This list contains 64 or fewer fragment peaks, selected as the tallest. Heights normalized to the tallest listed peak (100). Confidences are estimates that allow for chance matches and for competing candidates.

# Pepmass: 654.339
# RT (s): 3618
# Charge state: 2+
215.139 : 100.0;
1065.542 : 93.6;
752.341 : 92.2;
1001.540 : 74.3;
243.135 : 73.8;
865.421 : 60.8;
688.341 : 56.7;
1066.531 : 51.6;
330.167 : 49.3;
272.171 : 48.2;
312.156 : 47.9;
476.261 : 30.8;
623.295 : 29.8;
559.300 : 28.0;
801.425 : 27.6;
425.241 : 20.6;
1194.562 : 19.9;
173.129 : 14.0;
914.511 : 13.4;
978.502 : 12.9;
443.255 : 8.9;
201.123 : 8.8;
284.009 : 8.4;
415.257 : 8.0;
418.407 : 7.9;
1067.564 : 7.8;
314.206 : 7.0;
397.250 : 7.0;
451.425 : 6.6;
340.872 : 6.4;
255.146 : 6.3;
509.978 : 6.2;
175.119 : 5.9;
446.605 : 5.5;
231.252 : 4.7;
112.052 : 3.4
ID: LESLIEM(+15.99)GFPR
How sure: 99%
Modifications: oxidation on M7 | Elemental formula: C58H94N14O18S | Taxon: Homo sapiens | Precursor neutral mass: 1306.663 Da
What each peak is:
173.129	int. SL-CO
175.119	y1
201.123	int. SL
215.139	a2
243.135	b2
255.146	y2-NH3
272.171	y2
312.156	y5^2+
314.206	int. SLI
330.167	b3
415.257	a4
425.241	b4-H2O
443.255	b4
476.261	y4
559.300	y5-CH4SO
623.295	y5
688.341	y6-CH4SO
752.341	y6
801.425	y7-CH4SO
865.421	y7
914.511	y8-CH4SO
978.502	y8
1001.540	y9-CH4SO
1065.542	y9
1194.562	y10

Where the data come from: The sample was sourced from Homo sapiens. Fragmentation | HCD.